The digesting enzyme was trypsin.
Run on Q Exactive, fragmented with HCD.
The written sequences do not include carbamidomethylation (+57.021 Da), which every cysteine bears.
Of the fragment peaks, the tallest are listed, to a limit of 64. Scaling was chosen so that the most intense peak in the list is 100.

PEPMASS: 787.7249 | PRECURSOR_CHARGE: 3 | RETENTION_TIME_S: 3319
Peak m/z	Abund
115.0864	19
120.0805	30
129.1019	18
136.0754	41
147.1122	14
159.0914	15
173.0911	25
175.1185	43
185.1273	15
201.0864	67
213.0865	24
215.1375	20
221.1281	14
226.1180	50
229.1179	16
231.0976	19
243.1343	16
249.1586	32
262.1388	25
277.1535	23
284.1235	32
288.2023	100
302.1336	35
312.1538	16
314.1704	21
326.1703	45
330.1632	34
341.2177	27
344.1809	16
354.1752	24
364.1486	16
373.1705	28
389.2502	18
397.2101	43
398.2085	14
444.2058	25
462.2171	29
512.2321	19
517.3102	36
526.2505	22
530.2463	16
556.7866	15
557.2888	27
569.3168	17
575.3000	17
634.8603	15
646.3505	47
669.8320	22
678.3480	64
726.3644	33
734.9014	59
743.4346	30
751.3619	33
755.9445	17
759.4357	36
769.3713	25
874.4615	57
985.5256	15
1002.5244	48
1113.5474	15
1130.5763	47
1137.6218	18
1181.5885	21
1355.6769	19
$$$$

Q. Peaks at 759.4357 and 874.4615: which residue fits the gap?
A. Gap: 115.0258 | Match: aspartate (D) | Residue mass: 115.0269

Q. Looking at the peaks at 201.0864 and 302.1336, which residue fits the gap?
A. The separation is 101.0472, consistent with threonine (T) at residue mass 101.0477.

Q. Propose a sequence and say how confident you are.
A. AETLDLTFDPQQQDLEQTIR
How sure: 0.99

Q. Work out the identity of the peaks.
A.
immonium F	120.0805
a2	173.0911
y1	175.1185
b2	201.0864
internal DP	213.0865
internal TL	215.1375
internal PQ	226.1180
internal LD	229.1179
internal ET	231.0976
internal LE	243.1343
b3-18	284.1235
y2	288.2023
b3	302.1336
internal TLD-18	312.1538
internal ETL-18	326.1703
internal TLD	330.1632
internal ETL	344.1809
internal PQQ	354.1752
internal TFD	364.1486
y3	389.2502
b4-18	397.2101
b5-18	512.2321
y4	517.3102
b5	530.2463
y9-18^2	556.7866
y5	646.3505
y11-17^2	669.8320
y11^2	678.3480
b7-18	726.3644
y6	759.4357
y7	874.4615
y8	1002.5244
y9-17	1113.5474
y9	1130.5763
y11	1355.6769

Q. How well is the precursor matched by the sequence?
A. m/z (calc) = 787.7238; error = +1.4 ppm.

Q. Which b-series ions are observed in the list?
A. b2, b3 and b5.

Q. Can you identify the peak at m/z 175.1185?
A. For m/z 175.1185, the assignment is y1: the last residue (R), charge 1+.

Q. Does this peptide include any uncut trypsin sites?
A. No.